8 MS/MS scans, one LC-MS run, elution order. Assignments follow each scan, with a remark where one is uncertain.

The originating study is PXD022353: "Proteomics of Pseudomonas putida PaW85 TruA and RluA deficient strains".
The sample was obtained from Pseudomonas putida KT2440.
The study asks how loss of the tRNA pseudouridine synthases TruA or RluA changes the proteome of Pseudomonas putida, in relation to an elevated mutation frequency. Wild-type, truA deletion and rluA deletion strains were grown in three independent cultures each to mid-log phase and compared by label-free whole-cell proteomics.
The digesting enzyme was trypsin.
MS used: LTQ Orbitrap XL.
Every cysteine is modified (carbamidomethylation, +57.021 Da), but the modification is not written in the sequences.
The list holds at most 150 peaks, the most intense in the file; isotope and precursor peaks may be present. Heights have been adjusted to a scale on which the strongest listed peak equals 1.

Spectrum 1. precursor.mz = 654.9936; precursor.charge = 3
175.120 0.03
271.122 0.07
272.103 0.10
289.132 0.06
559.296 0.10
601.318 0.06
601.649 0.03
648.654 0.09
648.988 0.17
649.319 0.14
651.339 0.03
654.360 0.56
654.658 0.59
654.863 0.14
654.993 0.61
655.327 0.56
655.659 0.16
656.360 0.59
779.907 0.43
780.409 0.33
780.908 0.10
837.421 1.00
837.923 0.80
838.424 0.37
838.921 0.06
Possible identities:
#1 CKDGSINLFRPDQNAAR with an M+1 precursor (0.90)
Peak assignments:
y(1) 175.120
b(2)-H2O 271.122
b(2)-NH3 272.103
b(2) 289.132
y(5) 559.296
y(16)(3+) 601.318
y(16)(3+) 13C 601.649
prec-H2O(3+) 648.654
prec-NH3(3+) 648.988
prec-NH3(3+) 13C 649.319
y(11)(2+) 651.339
prec(3+) 654.658
prec(3+) 13C 654.993
prec(3+) 13C2 655.327
prec(3+) 13C3 655.659
y(14)(2+) 779.907
y(14)(2+) 13C 780.409
y(14)(2+) 13C2 780.908
y(15)(2+) 837.421
y(15)(2+) 13C 837.923
y(15)(2+) 13C2 838.424
y(15)(2+) 13C3 838.921

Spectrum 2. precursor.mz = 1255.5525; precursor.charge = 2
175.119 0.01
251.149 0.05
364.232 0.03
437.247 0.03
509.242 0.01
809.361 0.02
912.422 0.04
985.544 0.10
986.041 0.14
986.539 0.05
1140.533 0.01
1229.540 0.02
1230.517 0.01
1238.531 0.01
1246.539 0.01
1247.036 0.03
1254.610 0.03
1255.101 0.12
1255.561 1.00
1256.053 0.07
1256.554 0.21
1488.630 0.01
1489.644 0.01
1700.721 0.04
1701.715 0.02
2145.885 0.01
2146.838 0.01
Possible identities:
#1 LHICGNNPDCVGYEIEEGNYR with an M+1 precursor (0.90)
Peak assignments:
y(1) 175.119
b(2) 251.149
b(3) 364.232
y(4) 509.242
b(7) 809.361
y(10) 1229.540
prec-NH3(2+) 1246.539
prec-NH3(2+) 13C 1247.036
y(12) 1488.630
y(12) 13C 1489.644
y(14) 1700.721
y(14) 13C 1701.715
y(18) 2145.885

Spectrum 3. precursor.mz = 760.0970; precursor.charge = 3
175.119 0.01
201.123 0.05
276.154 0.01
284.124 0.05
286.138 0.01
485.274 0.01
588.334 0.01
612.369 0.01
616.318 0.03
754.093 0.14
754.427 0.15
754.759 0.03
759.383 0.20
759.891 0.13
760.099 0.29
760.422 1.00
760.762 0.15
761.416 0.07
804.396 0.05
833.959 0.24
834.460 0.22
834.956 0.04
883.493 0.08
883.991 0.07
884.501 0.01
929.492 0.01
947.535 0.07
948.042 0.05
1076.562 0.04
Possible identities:
#1 EVGVKVPVVVRLEGNN(deam)AELGAK (0.40)
#2 EVGVKVPVVVRLEGN(deam)NAELGAK (0.15)
Peak assignments for the first candidate:
a(2) 201.123
b(3) 286.138
y(6) 588.334
b(6) 612.369
prec-H2O(3+) 754.093
prec-H2O(3+) 13C 754.427
prec-H2O(3+) 13C2 754.759
prec(3+) 760.099
y(16)(2+) 833.959
y(16)(2+) 13C 834.460
y(16)(2+) 13C2 834.956
y(17)(2+) 883.493
y(17)(2+) 13C 883.991
y(18)(2+) 947.535
y(18)(2+) 13C 948.042

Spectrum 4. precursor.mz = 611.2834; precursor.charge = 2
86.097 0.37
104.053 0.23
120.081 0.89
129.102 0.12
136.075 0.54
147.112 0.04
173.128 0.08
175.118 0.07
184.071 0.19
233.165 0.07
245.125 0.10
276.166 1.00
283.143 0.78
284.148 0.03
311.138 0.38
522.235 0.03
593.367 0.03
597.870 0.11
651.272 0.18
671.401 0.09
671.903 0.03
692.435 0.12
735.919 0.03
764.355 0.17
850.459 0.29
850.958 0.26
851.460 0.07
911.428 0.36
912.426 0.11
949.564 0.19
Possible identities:
#1 FYFIEMN(deam)TR (0.98)
Peak assignments:
Imm-L/I 86.097
Imm-M 104.053
Imm-F 120.081
Imm-Y 136.075
y(1) 175.118
y(2) 276.166
a(2) 283.143
a(2) 13C 284.148
b(2) 311.138
y(4) 522.235
y(5) 651.272
y(6) 764.355
y(7) 911.428
y(7) 13C 912.426

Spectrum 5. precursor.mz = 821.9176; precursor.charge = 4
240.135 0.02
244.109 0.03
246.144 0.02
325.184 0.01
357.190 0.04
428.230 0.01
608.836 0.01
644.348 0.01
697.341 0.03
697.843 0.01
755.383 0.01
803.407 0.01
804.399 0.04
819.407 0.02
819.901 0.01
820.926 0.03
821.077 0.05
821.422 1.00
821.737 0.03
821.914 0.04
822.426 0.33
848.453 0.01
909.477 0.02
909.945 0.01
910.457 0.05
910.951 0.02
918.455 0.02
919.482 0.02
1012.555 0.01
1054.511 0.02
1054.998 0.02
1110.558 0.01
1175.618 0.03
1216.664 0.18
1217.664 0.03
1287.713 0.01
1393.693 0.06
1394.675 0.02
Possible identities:
#1 LTQIGLKEEYPGTTNPFPWMSEIM(ox)DLKK with an M+2 precursor (0.35)
#2 LTQIGLKEEYPGTTNPFPWM(ox)SEIMDLKK with an M+2 precursor (0.25)
Peak assignments for the first candidate:
b(3)-H2O 325.184
y(11)(2+) 697.341
y(11)(2+) 13C 697.843
y(13)(2+) 819.407
y(15)-NH3(2+) 918.455
b(9) 1012.555
y(18)(2+) 1054.511
y(9) 1110.558
b(10) 1175.618
y(11) 1393.693

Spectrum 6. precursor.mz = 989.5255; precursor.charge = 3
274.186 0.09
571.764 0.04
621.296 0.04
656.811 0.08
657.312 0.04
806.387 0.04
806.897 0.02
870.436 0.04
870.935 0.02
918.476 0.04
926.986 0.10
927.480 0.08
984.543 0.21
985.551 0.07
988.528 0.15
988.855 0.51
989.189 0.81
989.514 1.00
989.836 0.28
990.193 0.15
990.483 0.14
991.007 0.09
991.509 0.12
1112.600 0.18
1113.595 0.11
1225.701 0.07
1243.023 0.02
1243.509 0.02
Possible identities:
#1 ARDEEYVHAAVALADKLGAPLVATNDVR with an M+2 precursor (0.90)
Peak assignments:
y(2) 274.186
b(10)(2+) 571.764
b(11)(2+) 621.296
b(12)(2+) 656.811
b(12)(2+) 13C 657.312
b(15)(2+) 806.387
b(16)(2+) 870.436
b(16)(2+) 13C 870.935
b(17)(2+) 926.986
b(17)(2+) 13C 927.480
y(9) 984.543
y(9) 13C 985.551
prec(3+) 988.855
prec(3+) 13C 989.189
y(11) 1112.600
y(11) 13C 1113.595

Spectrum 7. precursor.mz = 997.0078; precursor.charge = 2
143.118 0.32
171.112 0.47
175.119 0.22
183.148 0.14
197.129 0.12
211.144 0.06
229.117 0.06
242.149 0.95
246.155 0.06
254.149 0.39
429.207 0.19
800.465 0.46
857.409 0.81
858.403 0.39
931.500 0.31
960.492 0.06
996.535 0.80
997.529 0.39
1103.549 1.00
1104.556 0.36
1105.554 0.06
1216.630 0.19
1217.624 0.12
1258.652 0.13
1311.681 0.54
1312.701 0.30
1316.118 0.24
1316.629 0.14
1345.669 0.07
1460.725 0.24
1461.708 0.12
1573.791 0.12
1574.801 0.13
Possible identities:
#1 GTLFLDEIGDMPVSLQTR with an M+1 precursor (0.90)
Peak assignments:
y(1) 175.119
b(3)-H2O 254.149
y(7) 800.465
y(8) 931.500
y(10) 1103.549
y(10) 13C 1104.556
y(10) 13C2 1105.554
y(11) 1216.630
y(11) 13C 1217.624
y(12) 1345.669
y(13) 1460.725
y(14) 1573.791
y(14) 13C 1574.801

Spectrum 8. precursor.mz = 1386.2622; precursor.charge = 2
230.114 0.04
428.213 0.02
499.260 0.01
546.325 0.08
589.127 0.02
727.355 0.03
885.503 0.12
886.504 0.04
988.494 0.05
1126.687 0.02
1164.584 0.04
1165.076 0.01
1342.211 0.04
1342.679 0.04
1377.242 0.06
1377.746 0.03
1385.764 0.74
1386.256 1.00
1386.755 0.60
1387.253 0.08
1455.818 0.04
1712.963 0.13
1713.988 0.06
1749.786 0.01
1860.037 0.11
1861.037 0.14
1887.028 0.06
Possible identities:
#1 ALDLQADLAFGSLTLDKLPIESAQLK with an M+1 precursor (0.90)
Peak assignments:
DLQA internal 428.213
y(5) 546.325
b(7) 727.355
y(8) 885.503
y(8) 13C 886.504
y(10) 1126.687
prec-NH3(2+) 1377.242
prec-NH3(2+) 13C 1377.746
prec(2+) 1385.764
prec(2+) 13C 1386.256
prec(2+) 13C2 1386.755
prec(2+) 13C3 1387.253
y(13) 1455.818
y(16) 1712.963
y(17) 1860.037
y(17) 13C 1861.037